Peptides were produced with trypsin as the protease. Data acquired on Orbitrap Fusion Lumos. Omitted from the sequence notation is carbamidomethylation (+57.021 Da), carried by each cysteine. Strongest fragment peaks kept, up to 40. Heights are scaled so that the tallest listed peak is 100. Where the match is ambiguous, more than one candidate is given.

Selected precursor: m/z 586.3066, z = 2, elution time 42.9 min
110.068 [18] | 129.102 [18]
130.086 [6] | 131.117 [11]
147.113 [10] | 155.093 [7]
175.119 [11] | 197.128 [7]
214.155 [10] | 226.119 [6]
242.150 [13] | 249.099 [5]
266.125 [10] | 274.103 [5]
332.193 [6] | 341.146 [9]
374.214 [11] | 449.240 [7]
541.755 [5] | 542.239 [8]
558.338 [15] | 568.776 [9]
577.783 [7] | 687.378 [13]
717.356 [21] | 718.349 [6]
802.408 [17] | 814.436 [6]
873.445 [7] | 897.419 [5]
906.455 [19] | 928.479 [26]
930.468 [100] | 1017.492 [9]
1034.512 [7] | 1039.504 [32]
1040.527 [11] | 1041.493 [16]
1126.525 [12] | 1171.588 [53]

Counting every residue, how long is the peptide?
It has 11 residues.

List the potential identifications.
* IQGAN[+0.9840]EAIAQR: 99%

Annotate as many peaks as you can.
y1 175.119, a2 214.155, b2 242.150, y3 374.214, y5 558.338, y6 687.378, y7 802.408, y8 873.445, y9 930.468, y10-18 1040.527, y10-17 1041.493

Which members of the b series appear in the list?
b2.